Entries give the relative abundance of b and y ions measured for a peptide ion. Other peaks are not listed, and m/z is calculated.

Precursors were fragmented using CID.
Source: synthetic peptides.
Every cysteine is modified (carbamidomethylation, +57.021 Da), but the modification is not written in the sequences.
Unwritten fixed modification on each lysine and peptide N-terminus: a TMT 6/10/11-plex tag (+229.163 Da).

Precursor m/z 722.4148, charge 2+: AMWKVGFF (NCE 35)
```text
> 301.207 [17] [b1]
> 313.155 [2] [y2]
> 432.248 [18] [b2]
> 488.296 [65] [b4++]
> 537.830 [62] [b5++]
> 566.341 [75] [b6++]
> 572.315 [2] [y7++]
> 618.327 [17] [b3]
> 639.875 [100] [b7++]
> 826.502 [20] [y5]
> 975.585 [6] [b4]
> 1012.582 [22] [y6]
> 1074.653 [2] [b5]
> 1131.675 [2] [b6]
> 1143.622 [24] [y7]
```

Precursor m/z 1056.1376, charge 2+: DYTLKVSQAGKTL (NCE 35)
```text
> 345.197 [1] [b1]
> 508.260 [5] [b2]
> 516.816 [1] [y8++]
> 609.308 [8] [b3]
> 633.379 [1] [b7++]
> 647.429 [8] [y4]
> 695.445 [4] [y9++]
> 697.408 [2] [b8++]
> 718.466 [8] [y5]
> 722.392 [9] [b4]
> 751.987 [5] [y10++]
> 802.511 [7] [y11++]
> 846.525 [7] [y6]
> 884.043 [100] [y12++]
> 933.557 [24] [y7]
> 940.066 [49] [b11++]
> 990.590 [20] [b12++]
> 1032.625 [14] [y8]
> 1079.650 [18] [b5]
> 1178.719 [15] [b6]
> 1265.751 [4] [b7]
> 1389.883 [8] [y9]
> 1393.809 [8] [b8]
> 1464.846 [9] [b9]
> 1502.967 [3] [y10]
> 1521.868 [2] [b10]
> 1604.015 [3] [y11]
> 1767.078 [4] [y12]
```

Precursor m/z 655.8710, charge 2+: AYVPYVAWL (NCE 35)
```text
> 301.207 [8] [b1]
> 318.181 [15] [y2]
> 389.218 [6] [y3]
> 488.287 [4] [y4]
> 563.339 [12] [b3]
> 748.403 [10] [y6]
> 823.455 [10] [b5]
> 922.524 [23] [b6]
> 993.561 [100] [b7]
> 1010.535 [2] [y8]
```

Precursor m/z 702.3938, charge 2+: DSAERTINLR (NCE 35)
```text
> 288.203 [2] [y2]
> 345.197 [7] [b1]
> 386.743 [3] [y6++]
> 402.246 [2] [y3]
> 432.229 [2] [b2]
> 503.266 [2] [b3]
> 515.330 [3] [y4]
> 530.299 [100] [y9++]
> 558.796 [4] [b8++]
> 615.338 [10] [b9++]
> 616.378 [12] [y5]
> 632.309 [10] [b4]
> 772.479 [8] [y6]
> 788.410 [2] [b5]
> 1059.591 [5] [y9]
> 1116.585 [3] [b8]
> 1229.669 [6] [b9]
```

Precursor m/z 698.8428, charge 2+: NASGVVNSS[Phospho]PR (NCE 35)
```text
> 272.172 [31] [y2]
> 344.213 [2] [b1]
> 415.250 [3] [b2]
> 439.170 [3] [y3]
> 448.205 [1] [y8++]
> 491.721 [1] [y9++]
> 502.282 [3] [b3]
> 526.202 [3] [y4]
> 527.240 [2] [y10++]
> 559.304 [4] [b4]
> 640.245 [100] [y5]
> 658.372 [34] [b5]
> 739.313 [3] [y6]
> 757.441 [5] [b6]
> 838.382 [1] [y7]
> 871.484 [5] [b7]
> 895.403 [2] [y8]
> 958.516 [2] [b8]
> 982.435 [3] [y9]
> 1053.472 [2] [y10]
> 1125.514 [3] [b9]
> 1222.567 [2] [b10]
```

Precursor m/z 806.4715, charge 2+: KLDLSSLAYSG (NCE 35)
```text
> 508.331 [3] [b5++]
> 551.847 [20] [b6++]
> 587.428 [3] [b1]
> 608.389 [41] [b7++]
> 643.908 [100] [b8++]
> 700.512 [1] [b2]
> 725.440 [35] [b9++]
> 768.956 [25] [b10++]
> 815.539 [9] [b3]
> 928.623 [2] [b4]
> 1015.655 [2] [b5]
> 1102.687 [2] [b6]
> 1215.771 [3] [b7]
> 1286.808 [6] [b8]
```